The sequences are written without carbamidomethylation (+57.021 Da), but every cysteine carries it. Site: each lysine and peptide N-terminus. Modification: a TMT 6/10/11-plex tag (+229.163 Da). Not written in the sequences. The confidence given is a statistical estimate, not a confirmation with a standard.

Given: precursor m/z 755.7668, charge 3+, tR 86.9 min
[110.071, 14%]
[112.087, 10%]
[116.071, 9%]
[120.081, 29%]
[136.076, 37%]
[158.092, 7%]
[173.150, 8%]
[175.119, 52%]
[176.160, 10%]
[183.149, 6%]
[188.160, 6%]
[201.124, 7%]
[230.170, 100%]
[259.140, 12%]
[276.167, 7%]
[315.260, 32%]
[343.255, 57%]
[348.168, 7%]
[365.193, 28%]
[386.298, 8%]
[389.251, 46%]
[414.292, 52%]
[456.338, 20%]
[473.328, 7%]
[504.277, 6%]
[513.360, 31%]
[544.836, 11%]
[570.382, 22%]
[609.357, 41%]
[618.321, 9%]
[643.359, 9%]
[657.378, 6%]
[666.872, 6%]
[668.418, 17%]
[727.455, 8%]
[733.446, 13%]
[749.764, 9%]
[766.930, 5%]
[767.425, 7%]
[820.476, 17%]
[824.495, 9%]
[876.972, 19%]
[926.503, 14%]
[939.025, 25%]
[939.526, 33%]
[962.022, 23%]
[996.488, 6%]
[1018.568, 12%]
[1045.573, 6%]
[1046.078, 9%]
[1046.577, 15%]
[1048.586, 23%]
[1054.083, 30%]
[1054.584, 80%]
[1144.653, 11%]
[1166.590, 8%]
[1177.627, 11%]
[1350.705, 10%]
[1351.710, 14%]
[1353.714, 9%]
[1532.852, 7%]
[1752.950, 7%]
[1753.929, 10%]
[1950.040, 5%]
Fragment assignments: 175.12 [y1 +R]; 276.17 [y2 +T]; 389.25 [y3 +I]; 504.28 [y4 +D]; 618.32 [y5 +N]; 544.84 [y7++ +LK]; 609.36 [y8++ +E]; 666.87 [y9++ +D]; 1532.85 [y11 +SL]; 766.93 [y11++]; 1752.95 [y13 +GY]; 876.97 [y13++]; 926.50 [y14++ +V]; 962.02 [y15++ +A]; 343.26 [b1 +L]; 414.29 [b2 +A]; 513.36 [b3 +V]; 570.38 [b4 +G]; 733.45 [b5 +Y]; 820.48 [b6 +S]; 1048.59 [b8 +LD]; 1177.63 [b9 +E]; 824.50 [b11++ +LK]; 939.03 [b13++ +ND]; 158.09 [y1-NH3]; 259.14 [y2-NH3]; 315.26 [a1]; 386.30 [a2]; 749.76 [parent-H2O+++]; 201.12 [SL internal]; 112.09 [Imm-R-NH3]; 136.08 [Imm-Y]; 230.17 [intact tag]; 767.43 [y11++ isotope]; 939.53 [b13++ isotope]; 1753.93 [y13 isotope]
Rank 1: LAVGYSLDELKNDITR (confident, 99%)
PTMs: only the fixed ones | Elemental formula: C95[13C]8H171N23[15N]2O31 | Calculated mass: 2264.2782 Da | Precursor mass error: +0.2 ppm | Matched intensity: 66% | Backbone bonds with an ion: 14 of 15 | From protein: Carbamoyl phosphate synthase large chain (carB, Q31QC6) | Protein's organism: Synechococcus elongatus | Residues whose order the peaks leave open: L10-K11

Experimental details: Organism of origin: Synechococcus elongatus PCC 7942 = FACHB-805. The study asks how the circadian clock controls glycogen metabolism in the cyanobacterium Synechococcus elongatus PCC 7942, focusing on rhythmic condensation of glycogen synthase GlgA. Cells collected at dawn and dusk were separated into insoluble pellet and soluble supernatant fractions, and their proteomes were compared by TMT-labelled quantitative proteomics. The proteins had been digested by trypsin. Tandem mass spectra were obtained on Orbitrap Fusion Lumos by means of HCD fragmentation.